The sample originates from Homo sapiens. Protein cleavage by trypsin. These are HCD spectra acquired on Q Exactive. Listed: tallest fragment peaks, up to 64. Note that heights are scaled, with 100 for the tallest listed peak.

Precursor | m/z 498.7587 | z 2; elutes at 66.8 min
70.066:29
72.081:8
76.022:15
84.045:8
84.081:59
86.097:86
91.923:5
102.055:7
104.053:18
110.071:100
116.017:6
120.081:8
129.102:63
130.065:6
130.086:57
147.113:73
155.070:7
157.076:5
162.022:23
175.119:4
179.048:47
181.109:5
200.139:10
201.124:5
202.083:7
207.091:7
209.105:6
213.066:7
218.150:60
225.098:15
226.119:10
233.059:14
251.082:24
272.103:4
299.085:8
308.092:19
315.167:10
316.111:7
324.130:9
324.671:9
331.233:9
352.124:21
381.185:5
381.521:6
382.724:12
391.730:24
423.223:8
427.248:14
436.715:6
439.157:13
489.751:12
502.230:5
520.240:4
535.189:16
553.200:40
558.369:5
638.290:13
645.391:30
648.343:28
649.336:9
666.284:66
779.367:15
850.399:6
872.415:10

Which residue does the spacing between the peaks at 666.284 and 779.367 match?
The gap comes to 113.083. The residue that fits is leucine or isoleucine (L/I), residue mass 113.084.

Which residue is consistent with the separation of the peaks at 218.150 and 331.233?
The gap amounts to 113.083; the matching residue is leucine or isoleucine (L/I) at residue mass 113.084.

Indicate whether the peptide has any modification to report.
Yes, report formylation on the N-terminus.

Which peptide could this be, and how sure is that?
#1 (+27.99)-DAHSNLLAK, probable

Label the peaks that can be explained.
147.113 = y1, 218.150 = y2, 331.233 = y3, 645.391 = y6, 391.730 = y7^2, 427.248 = y8^2, 352.124 = b3, 439.157 = b4, 553.200 = b5, 666.284 = b6, 779.367 = b7, 850.399 = b8, 129.102 = y1-18, 130.086 = y1-17, 200.139 = y2-18, 201.124 = y2-17, 382.724 = y7-18^2, 535.189 = b5-18, 381.185 = b7-18^2, 324.130 = a3, 638.290 = a6, 489.751 = prec-18^2, 181.109 = int. AH-28, 202.083 = int. SN, 209.105 = int. AH, 225.098 = int. HS, 315.167 = int. SNL, 84.081 = immonium K-17, 86.097 = immonium L/I, 110.071 = immonium H

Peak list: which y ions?
y1, y2, y3, y6, y7 and y8.

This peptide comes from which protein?
Protein NipSnap homolog 2 (NIPSNAP2, O75323), residues 59 to 67.